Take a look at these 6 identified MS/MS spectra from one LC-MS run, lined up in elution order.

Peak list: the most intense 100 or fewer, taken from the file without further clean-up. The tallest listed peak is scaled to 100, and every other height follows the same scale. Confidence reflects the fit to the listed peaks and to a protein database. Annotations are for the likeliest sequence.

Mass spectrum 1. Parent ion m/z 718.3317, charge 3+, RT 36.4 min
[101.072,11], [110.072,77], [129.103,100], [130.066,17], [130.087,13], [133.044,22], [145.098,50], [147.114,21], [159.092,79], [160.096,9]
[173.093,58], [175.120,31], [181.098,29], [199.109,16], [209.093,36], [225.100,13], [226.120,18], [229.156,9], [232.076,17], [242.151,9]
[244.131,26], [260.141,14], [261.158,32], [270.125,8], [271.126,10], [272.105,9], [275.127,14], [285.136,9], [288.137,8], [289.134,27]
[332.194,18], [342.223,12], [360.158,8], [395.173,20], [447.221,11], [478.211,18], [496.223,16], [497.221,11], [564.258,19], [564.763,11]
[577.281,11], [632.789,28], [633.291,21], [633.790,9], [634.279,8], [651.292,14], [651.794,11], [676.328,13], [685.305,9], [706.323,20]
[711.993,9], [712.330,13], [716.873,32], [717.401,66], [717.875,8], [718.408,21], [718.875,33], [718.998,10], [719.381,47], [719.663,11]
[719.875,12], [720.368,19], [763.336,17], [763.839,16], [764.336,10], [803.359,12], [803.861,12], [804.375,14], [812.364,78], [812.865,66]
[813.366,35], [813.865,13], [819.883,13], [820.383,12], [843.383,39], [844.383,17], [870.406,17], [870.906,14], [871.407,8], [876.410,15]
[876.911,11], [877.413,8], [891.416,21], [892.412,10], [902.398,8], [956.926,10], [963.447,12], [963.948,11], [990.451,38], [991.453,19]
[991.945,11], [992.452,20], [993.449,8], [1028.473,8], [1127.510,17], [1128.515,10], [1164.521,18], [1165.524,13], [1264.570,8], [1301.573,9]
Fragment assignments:
147.114 y1
261.158 y2
332.194 y3
447.221 y4
676.328 y6
804.375 y8
891.416 y9
1164.521 y12
1301.573 y13
651.292 y13^2
763.336 y15^2
819.883 y16^2
870.406 y17^2
963.447 y18^2
129.103 y1-H2O
130.087 y1-NH3
244.131 y2-NH3
209.093 b2-H2O
395.173 b3-H2O
496.223 b4-H2O
902.398 b17-NH3^2
199.109 a2
711.993 parent-H2O^3
712.330 parent-NH3^3
101.072 immonium Q
110.072 immonium H
159.092 immonium W
160.096 immonium W iso1
651.794 y13^2 iso1
763.839 y15^2 iso1
764.336 y15^2 iso2
820.383 y16^2 iso1
870.906 y17^2 iso1
871.407 y17^2 iso2
892.412 y9 iso1
963.948 y18^2 iso1
1165.524 y12 iso1
Matches:
* EPWTLSHHGTDSGATQDANK with an M+1 precursor 99%
PTMs: none | Calculated monoisotopic mass: 2150.9617 Da | Source protein: Electron transfer flavoprotein-ubiquinone oxidoreductase (CAALFM_C501960CA, A0A1D8PNB3) | Protein positions: 489-508

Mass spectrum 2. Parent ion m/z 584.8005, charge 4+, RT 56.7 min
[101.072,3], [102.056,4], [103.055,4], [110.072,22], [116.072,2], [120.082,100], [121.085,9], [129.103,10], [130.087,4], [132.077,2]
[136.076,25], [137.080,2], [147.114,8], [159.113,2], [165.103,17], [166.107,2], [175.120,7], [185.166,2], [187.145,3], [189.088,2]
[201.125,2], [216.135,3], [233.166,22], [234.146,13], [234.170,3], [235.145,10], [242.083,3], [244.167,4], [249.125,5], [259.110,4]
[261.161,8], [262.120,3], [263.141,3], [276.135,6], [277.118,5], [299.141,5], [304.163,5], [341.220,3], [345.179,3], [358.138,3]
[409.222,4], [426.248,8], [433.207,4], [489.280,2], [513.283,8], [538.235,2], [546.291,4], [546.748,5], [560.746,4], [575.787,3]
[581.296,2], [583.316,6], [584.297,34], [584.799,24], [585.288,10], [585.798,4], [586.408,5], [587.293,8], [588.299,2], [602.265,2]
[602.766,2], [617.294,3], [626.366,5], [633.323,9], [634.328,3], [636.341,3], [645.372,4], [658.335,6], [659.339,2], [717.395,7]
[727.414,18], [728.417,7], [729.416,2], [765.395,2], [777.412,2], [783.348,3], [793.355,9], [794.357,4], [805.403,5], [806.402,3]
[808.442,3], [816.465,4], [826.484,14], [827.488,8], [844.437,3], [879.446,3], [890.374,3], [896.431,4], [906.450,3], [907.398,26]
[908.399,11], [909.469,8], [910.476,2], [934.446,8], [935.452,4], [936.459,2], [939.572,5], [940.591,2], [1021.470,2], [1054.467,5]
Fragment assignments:
175.120 y1
165.103 y3^2
426.248 y4
513.283 y5
626.366 y6
727.414 y7
826.484 y8
939.572 y9
765.395 y14^2
879.446 y16^2
276.135 b2
409.222 y4-NH3
259.110 b2-NH3
584.297 parent^4
101.072 immonium Q
110.072 immonium H
120.082 immonium F
121.085 immonium F iso1
728.417 y7 iso1
729.416 y7 iso2
827.488 y8 iso1
Matches:
* FQSTINNHDNSHLVTISPGPR with an M+2 precursor 99%
PTMs: none | Calculated monoisotopic mass: 2333.1513 Da | Source protein: Proteasome regulatory particle base subunit (RPN10, Q59X29) | Protein positions: 157-177

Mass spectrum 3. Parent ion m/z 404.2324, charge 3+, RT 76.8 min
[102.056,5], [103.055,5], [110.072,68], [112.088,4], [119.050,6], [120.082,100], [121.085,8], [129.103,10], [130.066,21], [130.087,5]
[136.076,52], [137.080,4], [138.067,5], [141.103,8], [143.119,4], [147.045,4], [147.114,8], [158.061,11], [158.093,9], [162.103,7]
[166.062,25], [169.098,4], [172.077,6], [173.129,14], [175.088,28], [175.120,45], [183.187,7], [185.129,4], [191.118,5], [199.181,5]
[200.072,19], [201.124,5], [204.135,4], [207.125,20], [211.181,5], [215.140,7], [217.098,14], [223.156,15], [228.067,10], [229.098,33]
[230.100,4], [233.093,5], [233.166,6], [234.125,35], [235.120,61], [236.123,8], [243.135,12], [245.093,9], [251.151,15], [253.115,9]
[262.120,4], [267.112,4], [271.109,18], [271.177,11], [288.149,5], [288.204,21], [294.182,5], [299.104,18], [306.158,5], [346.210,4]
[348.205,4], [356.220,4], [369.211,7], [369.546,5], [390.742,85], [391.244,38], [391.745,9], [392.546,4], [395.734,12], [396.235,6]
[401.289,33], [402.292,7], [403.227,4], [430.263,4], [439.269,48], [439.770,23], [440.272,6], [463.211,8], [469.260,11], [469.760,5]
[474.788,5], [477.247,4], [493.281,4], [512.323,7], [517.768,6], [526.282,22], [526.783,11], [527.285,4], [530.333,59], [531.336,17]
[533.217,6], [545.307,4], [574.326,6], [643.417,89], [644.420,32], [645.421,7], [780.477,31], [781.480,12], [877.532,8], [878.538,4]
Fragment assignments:
175.120 y1
288.204 y2
401.289 y3
530.333 y4
643.417 y5
780.477 y6
390.742 y6^2
877.532 y7
439.269 y7^2
474.788 y8^2
262.120 b2
158.093 y1-NH3
271.177 y2-NH3
512.323 y4-H2O
430.263 y7-H2O^2
245.093 b2-NH3
234.125 a2
141.103 internal AP-CO
169.098 internal AP
207.125 internal PH-CO
215.140 internal LE-CO
223.156 internal HL-CO
235.120 internal PH
243.135 internal LE
251.151 internal HL
306.158 internal APH
348.205 internal PHL
356.220 internal LEI
477.247 internal PHLE
493.281 internal HLEI
102.056 immonium E
110.072 immonium H
112.088 immonium R-NH3
120.082 immonium F
121.085 immonium F iso1
236.123 internal PH iso1
391.244 y6^2 iso1
391.745 y6^2 iso2
402.292 y3 iso1
439.770 y7^2 iso1
440.272 y7^2 iso2
531.336 y4 iso1
644.420 y5 iso1
645.421 y5 iso2
781.480 y6 iso1
878.538 y7 iso1
Matches:
* NFAPHLEIIR with an M+1 precursor 99%
PTMs: none | Calculated monoisotopic mass: 1208.6666 Da | Source protein: 1-phosphatidylinositol 4-kinase (STT4, A0A1D8PTE0) | Protein positions: 1211-1220

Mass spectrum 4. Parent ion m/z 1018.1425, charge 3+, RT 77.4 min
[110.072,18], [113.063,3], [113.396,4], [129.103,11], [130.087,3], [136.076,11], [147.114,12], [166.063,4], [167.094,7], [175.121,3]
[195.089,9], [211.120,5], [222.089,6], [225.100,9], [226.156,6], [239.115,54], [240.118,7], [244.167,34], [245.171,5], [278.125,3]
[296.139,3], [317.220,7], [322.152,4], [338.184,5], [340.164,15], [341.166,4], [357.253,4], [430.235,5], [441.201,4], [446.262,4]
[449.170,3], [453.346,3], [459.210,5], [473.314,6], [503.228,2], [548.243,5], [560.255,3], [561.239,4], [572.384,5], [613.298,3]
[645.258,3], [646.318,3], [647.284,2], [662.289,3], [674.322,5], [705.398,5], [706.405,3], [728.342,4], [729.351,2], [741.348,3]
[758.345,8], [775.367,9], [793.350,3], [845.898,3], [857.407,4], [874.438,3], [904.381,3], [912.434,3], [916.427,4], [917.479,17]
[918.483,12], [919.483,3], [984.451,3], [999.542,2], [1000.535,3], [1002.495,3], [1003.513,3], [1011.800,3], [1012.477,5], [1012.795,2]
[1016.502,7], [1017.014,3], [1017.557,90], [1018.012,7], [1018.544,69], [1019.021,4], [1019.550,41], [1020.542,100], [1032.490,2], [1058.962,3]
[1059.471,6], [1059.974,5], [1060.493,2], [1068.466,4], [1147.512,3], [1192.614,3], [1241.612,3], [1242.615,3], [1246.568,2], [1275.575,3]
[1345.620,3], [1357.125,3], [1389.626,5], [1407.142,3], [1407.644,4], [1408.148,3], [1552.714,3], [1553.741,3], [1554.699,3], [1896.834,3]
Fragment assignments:
147.114 y1
244.167 y2
357.253 y3
705.398 y7
917.479 y9
1032.490 y10
1147.512 y11
1389.626 y13
1552.714 y14
1059.471 y19^2
1246.568 y23^2
1407.142 y26^2
239.115 b2
340.164 b3
503.228 b4
560.255 b5
647.284 b6
129.103 y1-H2O
130.087 y1-NH3
226.156 y2-H2O
322.152 b3-H2O
728.342 b7-H2O
916.427 b9-H2O
741.348 b14-H2O^2
1058.962 b19-H2O^2
211.120 a2
1011.800 parent-H2O^3
441.201 internal IDDP
110.072 immonium H
136.076 immonium Y
240.118 b2 iso1
245.171 y2 iso1
341.166 b3 iso1
706.405 y7 iso1
729.351 b7-H2O iso1
918.483 y9 iso1
919.483 y9 iso2
1059.974 y19^2 iso1
1407.644 y26^2 iso1
1408.148 y26^2 iso2
Matches:
* THTYGSVSTPETTHYEIDDPN[+0.9840]GGYALPK with an M+1 precursor 90%
PTMs: deamidation on N21 | Calculated monoisotopic mass: 3050.3781 Da | Source protein: Major facilitator superfamily (MFS) profile domain-containing protein (CAALFM_C403700WA, A0A1D8PLV7) | Protein positions: 44-71

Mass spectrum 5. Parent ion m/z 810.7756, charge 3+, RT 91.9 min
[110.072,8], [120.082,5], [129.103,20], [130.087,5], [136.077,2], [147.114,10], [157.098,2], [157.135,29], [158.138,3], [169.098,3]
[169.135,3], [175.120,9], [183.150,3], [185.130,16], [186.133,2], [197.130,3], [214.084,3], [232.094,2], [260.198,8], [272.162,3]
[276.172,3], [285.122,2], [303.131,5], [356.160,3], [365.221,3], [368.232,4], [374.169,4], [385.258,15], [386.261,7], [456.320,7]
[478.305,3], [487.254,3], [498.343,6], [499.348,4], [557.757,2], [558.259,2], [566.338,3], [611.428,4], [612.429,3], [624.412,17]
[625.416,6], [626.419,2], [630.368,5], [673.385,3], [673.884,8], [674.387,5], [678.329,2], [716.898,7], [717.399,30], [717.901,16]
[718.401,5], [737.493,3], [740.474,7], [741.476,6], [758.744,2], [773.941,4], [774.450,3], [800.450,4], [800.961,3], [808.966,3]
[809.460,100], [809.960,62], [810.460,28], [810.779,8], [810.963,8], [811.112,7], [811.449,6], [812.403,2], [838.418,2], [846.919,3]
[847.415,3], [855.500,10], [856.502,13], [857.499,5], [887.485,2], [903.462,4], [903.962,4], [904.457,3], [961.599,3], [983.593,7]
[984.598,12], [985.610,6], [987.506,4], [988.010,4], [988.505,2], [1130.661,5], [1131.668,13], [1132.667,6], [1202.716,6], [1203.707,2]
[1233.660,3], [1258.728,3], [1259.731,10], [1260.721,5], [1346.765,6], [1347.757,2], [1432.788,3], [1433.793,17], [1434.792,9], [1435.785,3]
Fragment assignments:
147.114 y1
260.198 y2
456.320 y4
624.412 y6
737.493 y7
961.599 y9
157.098 b2
557.757 b10^2
678.329 b12^2
846.919 b15^2
903.462 b16^2
987.506 b18^2
130.087 y1-NH3
129.103 a2
365.221 internal PAPV
478.305 internal PAPVL
110.072 immonium H
136.077 immonium Y
558.259 b10^2 iso1
625.416 y6 iso1
626.419 y6 iso2
847.415 b15^2 iso1
903.962 b16^2 iso1
904.457 b16^2 iso2
988.010 b18^2 iso1
988.505 b18^2 iso2
Matches:
* GVGPEKDHMYLQLSHIPAPVLK with an M+1 precursor 99%
PTMs: none | Calculated monoisotopic mass: 2428.2937 Da | Source protein: Succinate dehydrogenase [ubiquinone] flavoprotein subunit, mitochondrial (SDH12, Q5A1E8) | Protein positions: 349-370

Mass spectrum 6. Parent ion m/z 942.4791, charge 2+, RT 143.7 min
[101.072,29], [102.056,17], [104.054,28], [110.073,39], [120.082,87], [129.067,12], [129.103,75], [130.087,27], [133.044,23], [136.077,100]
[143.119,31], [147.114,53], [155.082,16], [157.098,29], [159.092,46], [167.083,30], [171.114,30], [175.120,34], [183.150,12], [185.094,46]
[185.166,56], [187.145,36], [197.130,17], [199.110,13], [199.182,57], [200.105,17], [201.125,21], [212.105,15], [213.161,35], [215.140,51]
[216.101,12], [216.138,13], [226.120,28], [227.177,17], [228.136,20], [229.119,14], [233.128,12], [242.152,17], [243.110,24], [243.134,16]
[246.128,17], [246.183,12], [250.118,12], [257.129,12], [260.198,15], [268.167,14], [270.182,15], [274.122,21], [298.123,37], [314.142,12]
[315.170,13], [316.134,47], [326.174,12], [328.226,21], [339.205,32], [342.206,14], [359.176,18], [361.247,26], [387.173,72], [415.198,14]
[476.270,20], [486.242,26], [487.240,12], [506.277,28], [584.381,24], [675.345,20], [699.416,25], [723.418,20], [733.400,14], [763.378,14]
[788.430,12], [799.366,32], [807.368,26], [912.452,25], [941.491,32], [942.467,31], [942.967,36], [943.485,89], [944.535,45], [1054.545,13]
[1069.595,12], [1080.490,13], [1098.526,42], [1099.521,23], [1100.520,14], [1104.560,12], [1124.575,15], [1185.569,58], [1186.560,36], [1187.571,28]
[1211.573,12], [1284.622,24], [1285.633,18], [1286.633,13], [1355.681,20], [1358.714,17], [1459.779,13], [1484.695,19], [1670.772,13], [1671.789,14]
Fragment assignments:
147.114 y1
260.198 y2
361.247 y3
476.270 y4
799.366 y6
912.452 y7
1098.526 y8
1185.569 y9
1284.622 y10
1355.681 y11
1670.772 y14
213.161 b2
129.103 y1-H2O
130.087 y1-NH3
185.166 a2
298.123 internal PSM-H2O
316.134 internal PSM
387.173 internal PSMA
486.242 internal PSMAV
104.054 immonium M
133.044 immonium C(cam)
136.077 immonium Y
159.092 immonium W
1099.521 y8 iso1
1100.520 y8 iso2
1285.633 y10 iso1
1286.633 y10 iso2
1671.789 y14 iso1
Matches:
* IVPSMAVSWLC[+57.0215]YDTLK with an M+1 precursor 99%
PTMs: carbamidomethylation on C11 | Calculated monoisotopic mass: 1881.9369 Da | Source protein: Mitochondrial thiamine pyrophosphate carrier 1 (CAALFM_C204180CA, A0A1D8PH37) | Protein positions: 305-320

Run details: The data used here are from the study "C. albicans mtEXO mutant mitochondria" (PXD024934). Origin (species): Candida albicans. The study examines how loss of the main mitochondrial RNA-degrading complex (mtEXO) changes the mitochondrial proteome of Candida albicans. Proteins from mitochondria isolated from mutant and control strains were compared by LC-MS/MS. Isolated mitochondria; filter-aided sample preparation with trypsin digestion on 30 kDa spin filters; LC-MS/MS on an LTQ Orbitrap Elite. The sample: material: isolated mitochondria; extract: FASP trypsin digest. Peptides were generated by digestion with trypsin. The spectra come from LTQ Orbitrap Elite, and fragmentation was by HCD.